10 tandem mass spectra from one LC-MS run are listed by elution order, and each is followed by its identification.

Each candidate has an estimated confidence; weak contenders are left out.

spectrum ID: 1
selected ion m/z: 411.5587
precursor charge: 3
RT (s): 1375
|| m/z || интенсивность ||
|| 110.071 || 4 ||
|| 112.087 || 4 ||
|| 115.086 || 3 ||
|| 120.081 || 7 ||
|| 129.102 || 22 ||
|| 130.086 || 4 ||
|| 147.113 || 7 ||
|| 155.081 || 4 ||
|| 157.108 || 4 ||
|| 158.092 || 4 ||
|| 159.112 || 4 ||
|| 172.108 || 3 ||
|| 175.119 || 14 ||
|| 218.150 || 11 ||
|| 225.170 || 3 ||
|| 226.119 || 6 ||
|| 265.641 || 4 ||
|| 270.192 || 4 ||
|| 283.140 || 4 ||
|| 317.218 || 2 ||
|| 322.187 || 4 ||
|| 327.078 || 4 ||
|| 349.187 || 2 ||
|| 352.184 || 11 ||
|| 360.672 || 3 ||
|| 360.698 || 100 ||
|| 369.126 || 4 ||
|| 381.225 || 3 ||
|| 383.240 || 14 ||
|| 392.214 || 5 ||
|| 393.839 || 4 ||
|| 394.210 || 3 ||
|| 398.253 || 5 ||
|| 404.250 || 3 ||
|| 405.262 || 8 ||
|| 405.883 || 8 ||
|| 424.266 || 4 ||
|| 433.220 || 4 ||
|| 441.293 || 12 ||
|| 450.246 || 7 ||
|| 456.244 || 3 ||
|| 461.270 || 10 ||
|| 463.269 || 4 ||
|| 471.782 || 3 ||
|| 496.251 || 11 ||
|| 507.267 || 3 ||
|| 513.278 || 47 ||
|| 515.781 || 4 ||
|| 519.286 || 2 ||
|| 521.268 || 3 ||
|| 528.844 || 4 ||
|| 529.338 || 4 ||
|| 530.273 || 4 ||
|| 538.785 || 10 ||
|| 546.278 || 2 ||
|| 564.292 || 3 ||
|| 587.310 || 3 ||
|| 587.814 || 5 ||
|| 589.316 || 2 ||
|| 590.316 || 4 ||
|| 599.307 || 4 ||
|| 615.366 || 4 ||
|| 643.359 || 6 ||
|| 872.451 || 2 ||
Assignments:
- 112.087: imm. R-NH3
- 120.081: imm. F
- 157.108: y_1-H2O
- 158.092: y_1-NH3
- 175.119: y_1
- 270.192: b_2
- 322.187: y_2
- 352.184: y_5-NH3 2+
- 360.698: y_5 2+
- 381.225: b_3-NH3
- 392.214: b_6 2+
- 398.253: b_3
- 405.883: parent-NH3 3+
- 433.220: y_3-NH3
- 450.246: y_3
- 456.244: b_7 2+
- 496.251: b_4-NH3
- 513.278: b_4
- 521.268: b_8-NH3 2+
- 530.273: y_8-NH3 2+
- 538.785: y_8 2+
- 546.278: int(NRQF)
- 589.316: y_4-NH3
Candidate peptides:
#1 RLQDNRQFR 99%
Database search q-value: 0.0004
Precursor neutral mass: 1231.654 Da

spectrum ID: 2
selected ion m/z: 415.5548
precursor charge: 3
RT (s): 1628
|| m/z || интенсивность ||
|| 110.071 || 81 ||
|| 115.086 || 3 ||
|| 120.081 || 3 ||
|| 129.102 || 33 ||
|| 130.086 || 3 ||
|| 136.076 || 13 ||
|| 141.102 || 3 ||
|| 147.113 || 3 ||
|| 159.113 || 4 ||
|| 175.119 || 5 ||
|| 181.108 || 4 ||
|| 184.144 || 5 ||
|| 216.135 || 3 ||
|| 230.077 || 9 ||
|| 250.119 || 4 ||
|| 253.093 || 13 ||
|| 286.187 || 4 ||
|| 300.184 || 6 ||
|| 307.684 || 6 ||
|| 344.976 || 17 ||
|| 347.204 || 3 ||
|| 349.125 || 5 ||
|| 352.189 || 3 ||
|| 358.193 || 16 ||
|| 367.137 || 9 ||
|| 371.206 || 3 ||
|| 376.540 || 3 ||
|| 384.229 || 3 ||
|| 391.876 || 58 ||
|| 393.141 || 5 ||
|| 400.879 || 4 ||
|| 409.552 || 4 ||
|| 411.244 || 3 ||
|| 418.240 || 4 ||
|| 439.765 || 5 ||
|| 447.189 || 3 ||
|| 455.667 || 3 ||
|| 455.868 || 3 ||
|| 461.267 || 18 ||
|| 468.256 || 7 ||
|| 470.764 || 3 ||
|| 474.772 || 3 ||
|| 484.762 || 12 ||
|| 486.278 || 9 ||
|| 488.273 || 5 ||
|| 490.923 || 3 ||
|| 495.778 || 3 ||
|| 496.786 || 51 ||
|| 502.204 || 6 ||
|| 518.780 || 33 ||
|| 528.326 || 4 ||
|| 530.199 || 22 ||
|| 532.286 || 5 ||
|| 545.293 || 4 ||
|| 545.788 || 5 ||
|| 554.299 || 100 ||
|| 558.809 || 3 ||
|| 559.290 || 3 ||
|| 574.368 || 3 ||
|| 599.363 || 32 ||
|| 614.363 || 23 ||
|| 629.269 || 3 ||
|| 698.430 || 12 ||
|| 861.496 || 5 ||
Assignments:
- 110.071: imm. H
- 136.076: imm. Y
- 230.077: int(DN)
- 253.093: b_2
- 300.184: y_5-NH3 2+
- 347.204: y_3
- 349.125: b_3-H2O
- 367.137: b_3
- 393.141: int(DNY)
- 409.552: parent-H2O 3+
- 439.765: y_7 2+
- 486.278: y_4-NH3
- 488.273: y_8-NH3 2+
- 496.786: y_8 2+
- 502.204: a_4
- 518.780: b_8-H2O 2+
- 530.199: b_4
- 545.293: y_9-H2O 2+
- 545.788: y_9-NH3 2+
- 554.299: y_9 2+
- 599.363: y_5-NH3
- 629.269: b_5
- 698.430: y_6-NH3
- 861.496: y_7-NH3
Candidate peptides:
#1 HDNYVIRRTA 99%
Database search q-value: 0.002
Protein match: Carbamoyl-phosphate synthase [ammonia], mitochondrial (CPS1, P31327)
Location: 1447-1456
Precursor neutral mass: 1243.643 Da

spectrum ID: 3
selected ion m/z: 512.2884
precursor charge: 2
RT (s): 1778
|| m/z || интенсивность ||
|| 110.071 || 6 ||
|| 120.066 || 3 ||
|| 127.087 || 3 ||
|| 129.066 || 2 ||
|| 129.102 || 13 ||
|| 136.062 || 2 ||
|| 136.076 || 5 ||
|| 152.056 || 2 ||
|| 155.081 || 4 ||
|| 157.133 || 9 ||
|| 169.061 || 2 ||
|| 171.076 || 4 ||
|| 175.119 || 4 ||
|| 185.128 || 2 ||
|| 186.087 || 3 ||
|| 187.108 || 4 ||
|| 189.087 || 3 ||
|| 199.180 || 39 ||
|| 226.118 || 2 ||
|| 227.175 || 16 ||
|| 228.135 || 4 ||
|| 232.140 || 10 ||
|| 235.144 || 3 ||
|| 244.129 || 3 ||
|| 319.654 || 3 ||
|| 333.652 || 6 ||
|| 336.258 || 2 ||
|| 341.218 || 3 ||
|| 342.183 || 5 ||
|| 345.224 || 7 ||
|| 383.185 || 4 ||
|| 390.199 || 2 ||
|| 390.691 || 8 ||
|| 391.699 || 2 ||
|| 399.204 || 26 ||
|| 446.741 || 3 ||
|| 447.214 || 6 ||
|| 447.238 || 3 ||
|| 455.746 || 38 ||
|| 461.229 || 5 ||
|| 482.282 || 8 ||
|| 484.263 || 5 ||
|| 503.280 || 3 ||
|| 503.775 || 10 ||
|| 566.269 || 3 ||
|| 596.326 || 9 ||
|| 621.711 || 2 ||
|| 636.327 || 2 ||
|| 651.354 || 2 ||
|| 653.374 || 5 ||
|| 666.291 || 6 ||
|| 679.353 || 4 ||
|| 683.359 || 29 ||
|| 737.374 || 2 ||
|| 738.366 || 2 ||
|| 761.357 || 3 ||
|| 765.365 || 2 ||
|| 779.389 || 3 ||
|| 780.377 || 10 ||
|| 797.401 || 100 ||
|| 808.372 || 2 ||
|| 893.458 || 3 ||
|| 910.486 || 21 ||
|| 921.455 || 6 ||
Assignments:
- 110.071: imm. H
- 175.119: y_1
- 199.180: a_2
- 227.175: b_2
- 228.135: int(LN)
- 232.140: y_2
- 341.218: b_3
- 342.183: y_6 2+
- 345.224: y_3
- 390.199: y_7-H2O 2+
- 390.691: y_7-NH3 2+
- 399.204: y_7 2+
- 446.741: y_8-H2O 2+
- 455.746: y_8 2+
- 482.282: y_4
- 503.280: parent-H2O 2+
- 503.775: parent-NH3 2+
- 596.326: y_5
- 651.354: a_6
- 679.353: b_6
- 683.359: y_6
- 779.389: y_7-H2O
- 780.377: y_7-NH3
- 797.401: y_7
- 893.458: y_8-NH3
- 910.486: y_8
Candidate peptides:
#1 ILNSNHIGR 99%
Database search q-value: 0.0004
Protein match: Large ribosomal subunit protein uL2m (MRPL2, Q5T653)
Location: 163-171
Precursor neutral mass: 1022.562 Da

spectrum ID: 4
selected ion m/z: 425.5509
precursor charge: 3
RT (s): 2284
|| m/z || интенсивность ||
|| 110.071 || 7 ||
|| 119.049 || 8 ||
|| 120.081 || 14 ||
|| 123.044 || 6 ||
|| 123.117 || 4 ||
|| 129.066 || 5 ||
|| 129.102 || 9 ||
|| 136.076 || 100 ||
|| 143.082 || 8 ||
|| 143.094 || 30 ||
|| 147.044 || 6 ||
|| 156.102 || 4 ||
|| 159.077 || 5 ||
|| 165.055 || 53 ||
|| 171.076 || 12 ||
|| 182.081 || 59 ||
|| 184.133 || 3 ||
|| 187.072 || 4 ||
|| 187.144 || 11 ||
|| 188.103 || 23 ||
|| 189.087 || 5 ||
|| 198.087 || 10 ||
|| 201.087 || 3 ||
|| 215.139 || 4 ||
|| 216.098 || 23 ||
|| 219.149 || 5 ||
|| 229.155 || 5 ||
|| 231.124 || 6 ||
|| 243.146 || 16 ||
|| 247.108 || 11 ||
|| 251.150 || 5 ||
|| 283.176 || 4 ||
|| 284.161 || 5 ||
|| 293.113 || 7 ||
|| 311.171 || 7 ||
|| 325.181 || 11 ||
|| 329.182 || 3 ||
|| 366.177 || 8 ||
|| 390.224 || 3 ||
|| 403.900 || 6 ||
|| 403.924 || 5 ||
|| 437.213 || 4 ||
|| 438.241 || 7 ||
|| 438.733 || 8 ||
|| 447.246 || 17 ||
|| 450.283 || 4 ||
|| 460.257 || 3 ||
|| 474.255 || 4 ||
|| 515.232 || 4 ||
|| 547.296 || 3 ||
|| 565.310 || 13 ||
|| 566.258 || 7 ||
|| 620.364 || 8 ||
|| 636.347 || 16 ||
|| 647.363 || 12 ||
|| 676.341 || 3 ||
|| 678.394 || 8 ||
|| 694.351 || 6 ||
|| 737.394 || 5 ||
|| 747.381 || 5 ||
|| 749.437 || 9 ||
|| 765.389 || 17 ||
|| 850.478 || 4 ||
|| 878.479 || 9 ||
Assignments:
- 110.071: imm. H
- 136.076: imm. Y
- 159.077: int(DA-CO)
- 182.081: y_1
- 187.072: int(DA)
- 187.144: int(TI-CO)
- 188.103: a_2
- 198.087: b_2-H2O
- 201.087: int(AE)
- 215.139: int(TI)
- 216.098: b_2
- 251.150: int(HI)
- 293.113: y_2-H2O
- 311.171: b_3-H2O
- 329.182: b_3
- 366.177: int(HID)
- 437.213: int(HIDA)
- 438.241: b_8-H2O 2+
- 438.733: b_8-NH3 2+
- 447.246: b_8 2+
- 450.283: int(IAKH)
- 474.255: b_9-NH3 2+
- 647.363: b_6-H2O
Candidate peptides:
#1 NTIAKHIDAEY 90%
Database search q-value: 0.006
Protein match: Short/branched chain specific acyl-CoA dehydrogenase, mitochondrial (ACADSB, P45954)
Location: 422-432
Precursor neutral mass: 1273.631 Da

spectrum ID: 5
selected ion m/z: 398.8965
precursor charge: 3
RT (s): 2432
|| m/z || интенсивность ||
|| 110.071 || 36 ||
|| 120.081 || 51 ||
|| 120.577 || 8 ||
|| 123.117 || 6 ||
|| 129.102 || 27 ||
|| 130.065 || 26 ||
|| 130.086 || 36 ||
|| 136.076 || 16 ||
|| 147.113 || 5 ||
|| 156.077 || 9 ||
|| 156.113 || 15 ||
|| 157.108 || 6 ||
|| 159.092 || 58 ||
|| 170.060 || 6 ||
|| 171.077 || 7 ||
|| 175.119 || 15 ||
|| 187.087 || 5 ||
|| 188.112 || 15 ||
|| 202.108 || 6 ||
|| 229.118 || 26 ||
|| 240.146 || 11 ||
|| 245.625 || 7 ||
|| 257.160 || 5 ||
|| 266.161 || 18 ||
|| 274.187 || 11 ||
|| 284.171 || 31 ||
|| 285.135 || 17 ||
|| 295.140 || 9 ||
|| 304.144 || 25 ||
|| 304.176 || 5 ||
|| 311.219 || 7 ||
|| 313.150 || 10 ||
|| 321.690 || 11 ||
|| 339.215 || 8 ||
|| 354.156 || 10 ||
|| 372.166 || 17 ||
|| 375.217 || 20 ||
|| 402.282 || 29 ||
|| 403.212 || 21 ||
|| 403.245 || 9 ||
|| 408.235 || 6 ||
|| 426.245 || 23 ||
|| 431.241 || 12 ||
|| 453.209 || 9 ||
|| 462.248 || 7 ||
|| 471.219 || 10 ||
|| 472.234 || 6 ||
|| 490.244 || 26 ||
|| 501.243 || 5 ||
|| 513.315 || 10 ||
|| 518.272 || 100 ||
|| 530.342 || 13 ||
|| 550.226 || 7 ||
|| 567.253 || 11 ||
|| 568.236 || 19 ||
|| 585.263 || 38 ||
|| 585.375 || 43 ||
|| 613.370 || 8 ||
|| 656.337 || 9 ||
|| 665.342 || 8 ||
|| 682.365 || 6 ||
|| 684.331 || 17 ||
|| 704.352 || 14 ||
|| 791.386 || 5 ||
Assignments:
- 120.081: imm. F
- 157.108: y_1-H2O
- 175.119: y_1
- 257.160: y_2-NH3
- 274.187: y_2
- 304.176: b_2
- 402.282: y_3
- 403.245: b_3
- 501.243: b_4-NH3
- 513.315: y_4-NH3
- 518.272: b_4
- 530.342: y_4
- 665.342: b_5
Candidate peptides:
#1 RFVDFQKVR 99%
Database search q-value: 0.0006
Protein match: DNA replication licensing factor MCM6 (MCM6, Q14566)
Location: 199-207
Precursor neutral mass: 1193.668 Da
Further peaks fit a co-eluting peptide: RM(ox)VSWSFHK (3+, m/z 398.53): y_1 147.113, y_2 284.171, b_2 304.144, b_3 403.212, y_3 431.241, b_4 490.244, y_5 704.352, y_6 791.386

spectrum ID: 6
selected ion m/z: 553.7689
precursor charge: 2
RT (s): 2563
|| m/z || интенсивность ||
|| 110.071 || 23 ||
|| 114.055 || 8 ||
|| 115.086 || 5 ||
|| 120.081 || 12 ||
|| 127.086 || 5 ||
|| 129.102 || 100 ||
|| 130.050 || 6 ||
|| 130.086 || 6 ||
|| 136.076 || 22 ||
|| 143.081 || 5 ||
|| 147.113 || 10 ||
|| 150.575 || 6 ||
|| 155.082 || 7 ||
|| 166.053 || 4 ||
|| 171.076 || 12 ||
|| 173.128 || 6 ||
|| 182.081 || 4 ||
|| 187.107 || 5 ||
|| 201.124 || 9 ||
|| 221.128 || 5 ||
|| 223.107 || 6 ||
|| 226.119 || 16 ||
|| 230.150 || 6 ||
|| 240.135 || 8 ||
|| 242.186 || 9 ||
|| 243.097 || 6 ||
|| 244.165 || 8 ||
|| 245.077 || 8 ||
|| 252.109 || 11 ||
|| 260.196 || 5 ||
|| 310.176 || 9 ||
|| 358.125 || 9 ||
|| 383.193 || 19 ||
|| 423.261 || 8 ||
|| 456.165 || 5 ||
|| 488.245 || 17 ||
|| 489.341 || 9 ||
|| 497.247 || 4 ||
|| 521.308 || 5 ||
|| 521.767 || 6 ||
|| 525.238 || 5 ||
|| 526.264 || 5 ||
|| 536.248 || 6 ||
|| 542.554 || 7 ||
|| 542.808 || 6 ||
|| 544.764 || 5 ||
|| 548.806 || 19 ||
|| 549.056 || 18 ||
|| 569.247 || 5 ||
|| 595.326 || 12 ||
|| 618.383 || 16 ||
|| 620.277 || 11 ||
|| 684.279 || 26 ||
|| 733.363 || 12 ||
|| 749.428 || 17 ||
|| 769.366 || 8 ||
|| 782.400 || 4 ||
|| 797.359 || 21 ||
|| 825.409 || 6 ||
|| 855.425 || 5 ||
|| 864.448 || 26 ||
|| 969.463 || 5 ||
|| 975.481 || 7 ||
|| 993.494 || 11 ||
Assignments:
- 110.071: imm. H
- 136.076: imm. Y
- 182.081: y_1
- 252.109: b_2
- 310.176: y_2
- 423.261: y_3
- 456.165: b_4
- 521.767: parent-CH4SO 2+
- 544.764: parent-H2O 2+
- 569.247: b_5
- 620.277: b_6-CH4SO
- 684.279: b_6
- 733.363: b_7-CH4SO
- 769.366: a_7
- 797.359: b_7
- 855.425: y_7
- 969.463: y_8
Candidate peptides:
#1 HNGM(ox)IDLKY 99%
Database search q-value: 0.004
Protein match: Sodium/potassium-transporting ATPase subunit beta-3 (ATP1B3, P54709)
Location: 206-214
Precursor neutral mass: 1105.523 Da

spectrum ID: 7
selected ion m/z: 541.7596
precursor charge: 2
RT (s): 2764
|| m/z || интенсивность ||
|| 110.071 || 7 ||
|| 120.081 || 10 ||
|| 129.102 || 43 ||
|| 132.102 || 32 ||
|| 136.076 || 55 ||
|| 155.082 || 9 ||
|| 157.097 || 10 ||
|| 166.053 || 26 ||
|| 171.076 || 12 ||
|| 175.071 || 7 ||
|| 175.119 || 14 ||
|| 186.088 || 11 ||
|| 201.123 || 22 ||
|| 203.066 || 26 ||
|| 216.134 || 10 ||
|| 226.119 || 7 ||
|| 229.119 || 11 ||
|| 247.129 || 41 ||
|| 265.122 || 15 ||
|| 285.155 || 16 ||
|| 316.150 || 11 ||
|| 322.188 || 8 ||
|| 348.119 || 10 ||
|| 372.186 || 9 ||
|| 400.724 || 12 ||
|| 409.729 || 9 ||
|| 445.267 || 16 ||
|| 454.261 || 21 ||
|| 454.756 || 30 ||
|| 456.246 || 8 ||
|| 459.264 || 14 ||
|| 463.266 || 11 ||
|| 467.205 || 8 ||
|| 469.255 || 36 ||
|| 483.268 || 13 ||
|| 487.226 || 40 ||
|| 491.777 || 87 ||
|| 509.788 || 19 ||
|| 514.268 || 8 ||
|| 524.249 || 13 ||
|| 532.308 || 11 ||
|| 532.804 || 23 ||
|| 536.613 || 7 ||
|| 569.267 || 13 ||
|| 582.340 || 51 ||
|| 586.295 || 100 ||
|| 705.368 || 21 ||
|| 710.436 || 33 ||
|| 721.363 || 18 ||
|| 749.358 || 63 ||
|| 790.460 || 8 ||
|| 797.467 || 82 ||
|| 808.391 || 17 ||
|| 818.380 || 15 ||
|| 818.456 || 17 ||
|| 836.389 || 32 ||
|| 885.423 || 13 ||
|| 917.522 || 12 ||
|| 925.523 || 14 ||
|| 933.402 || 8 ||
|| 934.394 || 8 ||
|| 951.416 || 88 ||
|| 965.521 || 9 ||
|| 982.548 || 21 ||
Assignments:
- 132.102: y_1
- 136.076: imm. Y
- 229.119: y_2-H2O
- 247.129: y_2
- 316.150: y_3-H2O
- 467.205: b_8-H2O 2+
- 487.226: b_4
- 569.267: b_5-NH3
- 586.295: b_5
- 721.363: a_6
- 749.358: b_6
- 808.391: a_7
- 818.380: b_7-H2O
- 836.389: b_7
- 933.402: b_8-H2O
- 934.394: b_8-NH3
- 951.416: b_8
Candidate peptides:
#1 QRSDVYSDL 99%
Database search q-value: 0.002
Protein match: TYRO protein tyrosine kinase-binding protein (TYROBP, O43914)
Location: 97-105
Precursor neutral mass: 1081.505 Da
Further peaks fit a co-eluting peptide: VGQSKIFFR (2+, m/z 541.31): b_2 157.097, y_1 175.119, b_3 285.155, y_2 322.188, b_4 372.186, y_3 469.255, y_4 582.340, y_5 710.436, y_6 797.467, y_7 925.523, y_8 982.548

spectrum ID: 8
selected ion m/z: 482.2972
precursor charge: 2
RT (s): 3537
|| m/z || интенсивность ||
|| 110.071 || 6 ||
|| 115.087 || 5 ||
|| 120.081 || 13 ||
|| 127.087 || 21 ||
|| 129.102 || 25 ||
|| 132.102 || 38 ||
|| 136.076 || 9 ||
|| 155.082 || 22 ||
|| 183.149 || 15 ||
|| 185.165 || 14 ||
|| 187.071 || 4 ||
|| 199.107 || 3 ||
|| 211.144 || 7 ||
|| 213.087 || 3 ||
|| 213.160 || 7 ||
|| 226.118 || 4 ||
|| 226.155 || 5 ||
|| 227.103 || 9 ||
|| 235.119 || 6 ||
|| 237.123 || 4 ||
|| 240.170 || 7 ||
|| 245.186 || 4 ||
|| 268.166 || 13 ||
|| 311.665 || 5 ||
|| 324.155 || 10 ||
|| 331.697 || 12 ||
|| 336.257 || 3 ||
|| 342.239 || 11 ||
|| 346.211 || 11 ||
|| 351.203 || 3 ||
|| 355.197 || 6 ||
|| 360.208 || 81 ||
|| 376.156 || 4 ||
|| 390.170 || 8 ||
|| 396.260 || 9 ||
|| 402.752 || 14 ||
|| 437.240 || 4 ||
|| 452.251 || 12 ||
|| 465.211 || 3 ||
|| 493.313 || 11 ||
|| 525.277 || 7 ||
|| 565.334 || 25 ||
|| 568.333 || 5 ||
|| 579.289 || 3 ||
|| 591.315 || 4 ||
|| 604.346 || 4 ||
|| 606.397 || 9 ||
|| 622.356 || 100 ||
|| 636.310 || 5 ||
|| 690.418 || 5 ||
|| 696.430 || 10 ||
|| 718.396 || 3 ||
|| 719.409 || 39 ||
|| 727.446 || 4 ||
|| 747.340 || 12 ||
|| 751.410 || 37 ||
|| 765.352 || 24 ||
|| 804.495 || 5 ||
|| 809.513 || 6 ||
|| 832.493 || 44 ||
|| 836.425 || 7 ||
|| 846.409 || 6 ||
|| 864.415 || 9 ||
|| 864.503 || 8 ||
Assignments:
- 127.087: a_2
- 132.102: y_1
- 155.082: b_2
- 183.149: int(PI-CO)
- 199.107: int(PE-CO)
- 211.144: int(PI)
- 226.155: int(KP)
- 227.103: int(PE)
- 240.170: a_3
- 245.186: y_2
- 268.166: b_3
- 324.155: int(PEP)
- 342.239: y_3
- 351.203: b_7-H2O 2+
- 355.197: int(KPE)
- 360.208: b_7 2+
- 396.260: b_4
- 437.240: int(PEPI)
- 452.251: int(KPEP)
- 493.313: b_5
- 565.334: int(PIKPE)
- 568.333: y_5
- 604.346: b_6-H2O
- 622.356: b_6
- 696.430: y_6
- 719.409: b_7
- 804.495: a_8
- 809.513: y_7
- 832.493: b_8
Candidate peptides:
#1 GPIKPEPIL 99%
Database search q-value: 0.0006
Protein match: Chromodomain-helicase-DNA-binding protein 8 (CHD8, Q9HCK8)
Location: 606-614
Precursor neutral mass: 962.580 Da

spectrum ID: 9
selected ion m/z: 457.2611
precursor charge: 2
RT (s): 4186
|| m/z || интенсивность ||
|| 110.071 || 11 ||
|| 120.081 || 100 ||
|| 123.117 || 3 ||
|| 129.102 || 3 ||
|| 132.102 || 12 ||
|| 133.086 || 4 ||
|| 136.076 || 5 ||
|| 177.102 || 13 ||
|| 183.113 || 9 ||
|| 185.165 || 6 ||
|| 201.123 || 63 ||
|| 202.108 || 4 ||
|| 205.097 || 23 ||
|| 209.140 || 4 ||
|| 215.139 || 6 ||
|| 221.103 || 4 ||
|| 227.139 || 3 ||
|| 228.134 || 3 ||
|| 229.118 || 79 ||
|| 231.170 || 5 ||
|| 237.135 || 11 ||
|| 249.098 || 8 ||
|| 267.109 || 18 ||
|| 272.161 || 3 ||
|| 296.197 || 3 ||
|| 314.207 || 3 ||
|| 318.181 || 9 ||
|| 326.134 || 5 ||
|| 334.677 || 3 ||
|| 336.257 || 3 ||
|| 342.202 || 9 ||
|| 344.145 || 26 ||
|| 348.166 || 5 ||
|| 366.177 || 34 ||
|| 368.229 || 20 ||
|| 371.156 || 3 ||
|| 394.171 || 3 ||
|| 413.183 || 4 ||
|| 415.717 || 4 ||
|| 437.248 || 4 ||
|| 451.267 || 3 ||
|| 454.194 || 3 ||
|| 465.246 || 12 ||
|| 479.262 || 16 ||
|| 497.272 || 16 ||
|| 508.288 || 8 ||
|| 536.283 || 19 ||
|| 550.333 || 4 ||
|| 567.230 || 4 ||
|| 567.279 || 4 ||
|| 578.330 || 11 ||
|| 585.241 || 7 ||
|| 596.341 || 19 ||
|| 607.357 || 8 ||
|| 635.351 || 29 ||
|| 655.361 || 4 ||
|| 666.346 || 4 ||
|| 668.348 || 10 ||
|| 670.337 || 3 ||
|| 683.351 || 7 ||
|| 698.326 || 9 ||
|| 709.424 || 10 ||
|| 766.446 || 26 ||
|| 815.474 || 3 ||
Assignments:
- 110.071: imm. H
- 120.081: imm. F
- 132.102: y_1
- 177.102: a_2
- 205.097: b_2
- 231.170: y_2
- 318.181: b_3
- 342.202: int(LVE)
- 348.166: int(VEH-H2O)
- 366.177: int(VEH)
- 368.229: y_3
- 465.246: int(VEHV)
- 479.262: y_4-H2O
- 497.272: y_4
- 578.330: y_5-H2O
- 596.341: y_5
- 683.351: b_6
- 709.424: y_6
- 766.446: y_7
Candidate peptides:
#1 FGLVEHVL 99%
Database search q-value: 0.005
Protein match: Vitamin K epoxide reductase complex subunit 1 (VKORC1, Q9BQB6)
Location: 63-70
Precursor neutral mass: 912.508 Da

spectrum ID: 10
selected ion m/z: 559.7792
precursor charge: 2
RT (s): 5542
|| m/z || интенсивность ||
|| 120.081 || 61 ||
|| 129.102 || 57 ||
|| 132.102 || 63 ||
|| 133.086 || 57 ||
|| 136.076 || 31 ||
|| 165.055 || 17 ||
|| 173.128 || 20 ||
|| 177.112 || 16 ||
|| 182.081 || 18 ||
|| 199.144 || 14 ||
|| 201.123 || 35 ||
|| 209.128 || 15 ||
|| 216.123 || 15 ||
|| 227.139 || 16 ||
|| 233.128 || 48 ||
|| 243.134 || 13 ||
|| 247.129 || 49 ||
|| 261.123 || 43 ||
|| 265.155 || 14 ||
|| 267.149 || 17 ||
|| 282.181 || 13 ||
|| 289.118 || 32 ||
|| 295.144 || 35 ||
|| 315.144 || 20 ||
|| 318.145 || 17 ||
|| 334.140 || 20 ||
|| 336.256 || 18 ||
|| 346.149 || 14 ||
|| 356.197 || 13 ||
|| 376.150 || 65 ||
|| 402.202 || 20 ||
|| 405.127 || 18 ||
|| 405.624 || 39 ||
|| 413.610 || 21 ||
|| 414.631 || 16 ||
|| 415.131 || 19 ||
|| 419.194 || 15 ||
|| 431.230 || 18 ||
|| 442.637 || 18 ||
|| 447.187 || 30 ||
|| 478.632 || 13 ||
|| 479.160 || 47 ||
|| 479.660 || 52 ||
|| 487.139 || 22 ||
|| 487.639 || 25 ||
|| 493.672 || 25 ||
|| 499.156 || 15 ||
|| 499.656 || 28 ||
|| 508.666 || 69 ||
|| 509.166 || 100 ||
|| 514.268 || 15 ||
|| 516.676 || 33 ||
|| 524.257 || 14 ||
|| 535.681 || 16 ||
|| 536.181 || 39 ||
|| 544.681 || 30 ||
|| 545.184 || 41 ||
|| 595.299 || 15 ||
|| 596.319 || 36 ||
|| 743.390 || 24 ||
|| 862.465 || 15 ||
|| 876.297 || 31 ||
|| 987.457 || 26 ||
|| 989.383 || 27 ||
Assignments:
- 120.081: imm. F
- 132.102: y_1
- 247.129: y_2
- 282.181: b_3
- 596.319: b_5
- 743.390: b_6
- 987.457: b_8
Candidate peptides:
#1 APIWQFEDL 90%
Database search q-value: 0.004
Protein match: Lysosomal Pro-X carboxypeptidase (PRCP, P42785)
Location: 204-212
Precursor neutral mass: 1117.544 Da

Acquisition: Species: Homo sapiens. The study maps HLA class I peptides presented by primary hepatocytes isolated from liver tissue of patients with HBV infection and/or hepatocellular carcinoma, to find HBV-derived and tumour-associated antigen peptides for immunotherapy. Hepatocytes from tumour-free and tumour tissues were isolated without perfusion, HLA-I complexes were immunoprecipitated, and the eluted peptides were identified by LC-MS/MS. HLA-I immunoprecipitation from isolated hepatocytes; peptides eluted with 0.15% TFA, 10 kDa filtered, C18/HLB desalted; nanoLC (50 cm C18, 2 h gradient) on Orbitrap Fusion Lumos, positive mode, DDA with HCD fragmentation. Recorded for this sample: extract: HLA-I bound peptides (immunoprecipitation). Protease: none. The mass spectrometer used was Orbitrap Fusion Lumos, with HCD as the fragmentation method.